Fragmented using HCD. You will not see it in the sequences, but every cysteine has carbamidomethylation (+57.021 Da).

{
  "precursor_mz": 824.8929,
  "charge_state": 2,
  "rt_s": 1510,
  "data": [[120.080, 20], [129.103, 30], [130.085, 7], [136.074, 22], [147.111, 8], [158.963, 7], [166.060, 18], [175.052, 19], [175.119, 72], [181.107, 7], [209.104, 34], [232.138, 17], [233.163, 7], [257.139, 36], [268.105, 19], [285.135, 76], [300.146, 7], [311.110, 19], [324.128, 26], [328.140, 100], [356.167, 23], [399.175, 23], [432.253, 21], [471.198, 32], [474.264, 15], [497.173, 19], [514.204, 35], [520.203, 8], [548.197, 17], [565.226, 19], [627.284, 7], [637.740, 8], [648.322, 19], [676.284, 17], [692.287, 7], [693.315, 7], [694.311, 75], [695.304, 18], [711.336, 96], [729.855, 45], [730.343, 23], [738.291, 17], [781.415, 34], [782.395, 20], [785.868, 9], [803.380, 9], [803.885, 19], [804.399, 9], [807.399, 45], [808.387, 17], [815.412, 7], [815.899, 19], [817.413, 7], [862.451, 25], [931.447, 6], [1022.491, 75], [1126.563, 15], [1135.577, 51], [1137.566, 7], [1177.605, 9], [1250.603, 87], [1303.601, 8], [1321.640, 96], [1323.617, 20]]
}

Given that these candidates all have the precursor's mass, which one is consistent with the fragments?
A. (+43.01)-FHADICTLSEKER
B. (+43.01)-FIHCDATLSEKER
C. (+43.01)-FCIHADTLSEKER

Answer: A
The counts of b and y ions that match are 13 for A, 5 for B and 5 for C.

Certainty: 99%
Peaks accounted for:
| m/z | ion |
|---|---|
| 120.080 | imm(F) |
| 175.119 | y1 |
| 181.107 | HA-CO internal |
| 209.104 | HA internal |
| 300.146 | a2 |
| 324.128 | HAD internal |
| 328.140 | b2 |
| 399.175 | b3 |
| 432.253 | y3 |
| 514.204 | b4 |
| 627.284 | b5 |
| 648.322 | y5 |
| 729.855 | y12^2 |
| 862.451 | y7 |
| 1022.491 | y8 |
| 1135.577 | y9 |
| 1250.603 | y10 |
| 1321.640 | y11 |